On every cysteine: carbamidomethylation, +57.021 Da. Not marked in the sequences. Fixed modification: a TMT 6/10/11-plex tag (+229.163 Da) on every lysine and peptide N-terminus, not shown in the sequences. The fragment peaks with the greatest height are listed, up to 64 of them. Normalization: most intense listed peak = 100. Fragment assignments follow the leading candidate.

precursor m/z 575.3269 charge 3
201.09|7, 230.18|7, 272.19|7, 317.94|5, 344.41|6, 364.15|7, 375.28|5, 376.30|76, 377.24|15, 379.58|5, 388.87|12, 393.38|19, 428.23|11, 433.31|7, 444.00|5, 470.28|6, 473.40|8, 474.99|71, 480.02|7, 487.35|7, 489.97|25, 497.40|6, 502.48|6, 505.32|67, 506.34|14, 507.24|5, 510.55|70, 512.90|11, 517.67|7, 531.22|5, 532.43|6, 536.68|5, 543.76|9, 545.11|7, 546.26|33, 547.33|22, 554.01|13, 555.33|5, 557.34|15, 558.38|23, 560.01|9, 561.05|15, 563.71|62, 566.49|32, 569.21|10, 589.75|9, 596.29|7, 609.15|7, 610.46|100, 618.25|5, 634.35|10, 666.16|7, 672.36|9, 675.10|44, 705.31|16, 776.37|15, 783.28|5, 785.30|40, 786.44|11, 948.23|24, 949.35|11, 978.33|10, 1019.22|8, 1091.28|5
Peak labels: 376.30: y1 +K, 505.32: y2 +E, 705.31: y4 +EA, 776.37: y5 +A, 388.87: y5 2+, 470.28: y6 2+ +Y, 558.38: b3 +TLN, 672.36: b4 +N, 785.30: b5 +L, 393.38: b5 2+, 948.23: b6 +Y, 474.99: b6 2+, 510.55: b7 2+ +A, 610.46: b9 2+ +EA, 675.10: b10 2+ +E, 487.35: y2-H2O, 377.24: y1 iso1, 506.34: y2 iso1, 786.44: b5 iso1, 949.35: b6 iso1
Leading candidate: TLNNLYAEAEK
Confidence: near certain
Calculated monoisotopic mass: 1722.9558 Da
Matched intensity: 58%
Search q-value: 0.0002
Protein match: Golgin subfamily A member 7 (GOLGA7, Q7Z5G4)
Protein's organism: Homo sapiens
Measured neutral mass: 1722.959 Da
Order taken from the database: T1-N3, E8-A9

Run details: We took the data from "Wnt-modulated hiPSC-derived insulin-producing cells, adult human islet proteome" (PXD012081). The analysed material came from Homo sapiens. Conditions of this sample: run type: fraction series; material: hiPSC-derived pancreatic endocrine cells and adult pancreatic islets (mixed in TMT pool); extract: basic pH reversed-phase peptide fraction. Proteins were subjected to digestion with trypsin. Instrument and fragmentation method: Orbitrap Fusion, CID. Low-resolution MS/MS; allow 0.5 m/z on fragment masses.